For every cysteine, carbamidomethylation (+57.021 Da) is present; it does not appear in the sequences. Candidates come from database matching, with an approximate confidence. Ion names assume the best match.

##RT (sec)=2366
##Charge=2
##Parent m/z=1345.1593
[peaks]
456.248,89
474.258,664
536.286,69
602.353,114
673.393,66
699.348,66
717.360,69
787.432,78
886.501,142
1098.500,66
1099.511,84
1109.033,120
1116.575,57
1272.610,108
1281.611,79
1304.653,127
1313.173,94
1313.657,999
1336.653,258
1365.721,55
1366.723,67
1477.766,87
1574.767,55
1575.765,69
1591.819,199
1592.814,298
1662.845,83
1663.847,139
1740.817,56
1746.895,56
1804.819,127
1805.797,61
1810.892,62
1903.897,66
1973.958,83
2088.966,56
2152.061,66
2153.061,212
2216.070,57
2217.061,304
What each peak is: 474.258: y4+, 602.353: y5+, 673.393: y6+, 787.432: y7+, 886.501: y8+, 1365.721: y12+, 1591.819: y14+, 1662.845: y15+, 717.360: b7+, 1098.500: b10+, 2216.070: b20+, 456.248: y4-H2O+, 1574.767: y14-NH3+, 1272.610: y23-NH3++, 536.286: b6-H2O+, 699.348: b7-H2O+, 2152.061: b20-CH4SO+, 1099.511: b20-H2O++, 1336.653: parent-NH3++, 1366.723: y12+ 13C, 1575.765: y14-NH3+ 13C, 1592.814: y14+ 13C, 1663.847: y15+ 13C
Candidate peptides:
  KN[-17.0265]GGTLYYM[+15.9949]APEHLNDVNAKPTEK | very low, 35%

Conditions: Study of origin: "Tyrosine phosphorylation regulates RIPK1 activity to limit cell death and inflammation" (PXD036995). This sample is of Homo sapiens origin. The study asks how tyrosine phosphorylation of RIPK1 regulates TNF-induced cell death and inflammation. For the proteomics part, Flag-tagged human RIPK1 was overexpressed in HEK293T cells and immunoprecipitated to identify associated proteins, including candidate kinases, by LC-MS/MS of excised gel bands. Experimental condition: strain: HEK293T; material: cells; genotype: overexpression of Flag-tagged human RIPK1; treatment: anti-Flag pull-down of Flag-RIPK1; extract: anti-Flag immunoprecipitate, in-gel tryptic digest. The proteins underwent trypsin digestion. The mass spectrometer used was Orbitrap Fusion, with HCD as the fragmentation method.